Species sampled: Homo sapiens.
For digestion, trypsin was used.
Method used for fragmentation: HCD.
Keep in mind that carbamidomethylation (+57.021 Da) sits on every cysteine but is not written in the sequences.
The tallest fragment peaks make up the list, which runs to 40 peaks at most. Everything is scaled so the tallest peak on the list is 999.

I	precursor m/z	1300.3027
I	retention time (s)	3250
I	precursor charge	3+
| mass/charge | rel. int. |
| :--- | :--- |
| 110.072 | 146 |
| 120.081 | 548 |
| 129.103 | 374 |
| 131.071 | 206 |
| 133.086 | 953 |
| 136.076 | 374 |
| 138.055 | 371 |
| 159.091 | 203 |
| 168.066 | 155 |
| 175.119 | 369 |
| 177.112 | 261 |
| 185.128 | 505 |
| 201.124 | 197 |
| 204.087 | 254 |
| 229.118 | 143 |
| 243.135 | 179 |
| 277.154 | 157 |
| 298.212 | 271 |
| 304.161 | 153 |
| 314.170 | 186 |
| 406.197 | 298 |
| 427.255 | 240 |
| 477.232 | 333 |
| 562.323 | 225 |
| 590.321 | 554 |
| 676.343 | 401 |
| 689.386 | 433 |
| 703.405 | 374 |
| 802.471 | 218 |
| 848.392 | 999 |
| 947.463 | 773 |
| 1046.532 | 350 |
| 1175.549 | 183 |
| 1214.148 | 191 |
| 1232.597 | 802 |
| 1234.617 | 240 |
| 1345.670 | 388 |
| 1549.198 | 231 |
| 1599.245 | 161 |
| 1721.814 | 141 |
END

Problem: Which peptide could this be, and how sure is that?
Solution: IALEYIVPCLHEVGFCYLDNFLGEVVGDCVLER (prob. 99%)

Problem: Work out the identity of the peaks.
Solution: 848.39 y7 | 1232.60 y11 | 947.46 y8 | 590.32 b5 | 120.08 imm F | 185.13 b2 | 676.34 y5 | 1345.67 y12 | 136.08 imm Y | 703.41 b6 | 175.12 y1 | 1046.53 y9 | 477.23 int(ALEY) | 406.20 int(LEY) | 298.21 b3 | 427.26 b4 | 1549.20 y26^2+ | 562.32 a5 | 802.47 b7 | 201.12 int(EV-CO) | 314.17 int(ALE) | 243.14 int(LE) | 277.15 int(YI) | 304.16 y2 | 110.07 imm H | 229.12 int(EV) | 1721.81 y15

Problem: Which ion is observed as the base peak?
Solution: The ion y7 gives the peak at m/z 848.392; it corresponds to the last 7 residues (GDCVLER), charge 1+.

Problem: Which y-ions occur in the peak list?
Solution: y1, y2, y5, y7, y8, y9, y11, y12, y15 and y26.

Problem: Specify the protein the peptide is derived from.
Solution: Prolyl hydroxylase EGLN3 (EGLN3, Q9H6Z9), residues 14 to 46.

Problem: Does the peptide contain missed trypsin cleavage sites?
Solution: Missed cleavages: none.